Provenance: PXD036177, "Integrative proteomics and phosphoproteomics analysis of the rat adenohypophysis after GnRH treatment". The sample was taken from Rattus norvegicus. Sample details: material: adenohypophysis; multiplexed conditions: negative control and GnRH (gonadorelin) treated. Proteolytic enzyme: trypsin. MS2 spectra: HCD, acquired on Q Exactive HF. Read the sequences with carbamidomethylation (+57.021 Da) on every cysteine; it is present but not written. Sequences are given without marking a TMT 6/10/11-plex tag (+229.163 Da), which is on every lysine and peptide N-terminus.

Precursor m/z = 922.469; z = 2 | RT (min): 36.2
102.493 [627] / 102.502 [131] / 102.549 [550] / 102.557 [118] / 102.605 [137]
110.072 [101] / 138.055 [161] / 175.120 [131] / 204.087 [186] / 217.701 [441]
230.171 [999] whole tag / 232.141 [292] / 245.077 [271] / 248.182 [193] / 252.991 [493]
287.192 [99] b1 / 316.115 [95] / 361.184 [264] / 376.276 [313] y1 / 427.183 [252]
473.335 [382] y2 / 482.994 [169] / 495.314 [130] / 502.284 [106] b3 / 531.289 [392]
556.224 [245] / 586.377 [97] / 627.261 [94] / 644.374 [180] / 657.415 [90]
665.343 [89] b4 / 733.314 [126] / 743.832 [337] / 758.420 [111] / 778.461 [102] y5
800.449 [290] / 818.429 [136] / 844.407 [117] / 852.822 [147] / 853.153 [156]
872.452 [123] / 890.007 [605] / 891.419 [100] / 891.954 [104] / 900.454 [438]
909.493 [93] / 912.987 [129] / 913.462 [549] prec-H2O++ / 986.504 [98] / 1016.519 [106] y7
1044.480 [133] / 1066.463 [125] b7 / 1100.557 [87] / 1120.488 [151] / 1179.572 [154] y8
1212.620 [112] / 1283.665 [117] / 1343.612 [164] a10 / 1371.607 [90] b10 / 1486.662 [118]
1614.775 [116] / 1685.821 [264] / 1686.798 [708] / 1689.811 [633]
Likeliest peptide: GTNYYSETGFPK and a sodium ion in place of a proton (+21.982 Da), position not fixed by the fragments
ID confidence: low, 40%
Neutral mass: 1842.923 Da